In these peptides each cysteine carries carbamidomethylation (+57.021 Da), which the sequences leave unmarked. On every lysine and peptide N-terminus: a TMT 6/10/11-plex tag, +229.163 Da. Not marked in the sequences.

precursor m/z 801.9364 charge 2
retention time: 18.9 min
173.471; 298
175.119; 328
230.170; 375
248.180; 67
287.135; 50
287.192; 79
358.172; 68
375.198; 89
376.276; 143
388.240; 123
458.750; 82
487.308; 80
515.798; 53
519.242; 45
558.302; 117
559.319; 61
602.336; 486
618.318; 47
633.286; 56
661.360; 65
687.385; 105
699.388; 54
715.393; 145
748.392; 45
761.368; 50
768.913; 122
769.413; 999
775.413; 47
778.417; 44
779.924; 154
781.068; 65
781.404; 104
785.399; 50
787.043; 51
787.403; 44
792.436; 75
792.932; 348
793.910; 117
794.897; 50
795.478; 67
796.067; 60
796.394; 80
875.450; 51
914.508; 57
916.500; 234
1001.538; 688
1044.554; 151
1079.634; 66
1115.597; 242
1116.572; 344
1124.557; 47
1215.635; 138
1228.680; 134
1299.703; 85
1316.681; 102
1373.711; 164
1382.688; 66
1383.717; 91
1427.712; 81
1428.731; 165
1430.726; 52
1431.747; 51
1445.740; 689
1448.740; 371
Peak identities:
- 175.119: y1
- 375.198: y3
- 559.319: y5
- 687.385: y6
- 914.508: y8
- 1001.538: y9
- 1116.572: y10
- 1215.635: y11
- 1316.681: y12
- 287.192: b1
- 388.240: b2
- 487.308: b3
- 602.336: b4
- 916.500: b7
- 1044.554: b8
- 1115.597: b9
- 1228.680: b10
- 1299.703: b11
- 287.135: y2-NH3
- 358.172: y3-NH3
- 785.399: b6-H2O
- 792.932: precursor-H2O++
- 230.170: whole tag
Plausible peptides:
1) GTVDSNIQAIAER - very strong
Formula: C64[13C]4H116N19[15N]O24
Monoisotopic mass: 1601.8576 Da
Precursor mass error: +0.4 ppm
Protein: Uncharacterized protein (CHLRE_02g087600v5, A0A2K3E133)
Organism: Chlamydomonas reinhardtii

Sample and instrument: Sample from Chlamydomonas reinhardtii. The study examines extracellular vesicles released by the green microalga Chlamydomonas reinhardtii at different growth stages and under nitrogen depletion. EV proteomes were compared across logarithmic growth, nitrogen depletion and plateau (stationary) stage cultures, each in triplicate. Conditions of this sample: material: extracellular vesicles from culture medium. Protein digestion was performed with trypsin. Recorded with HCD fragmentation (instrument: Orbitrap Fusion).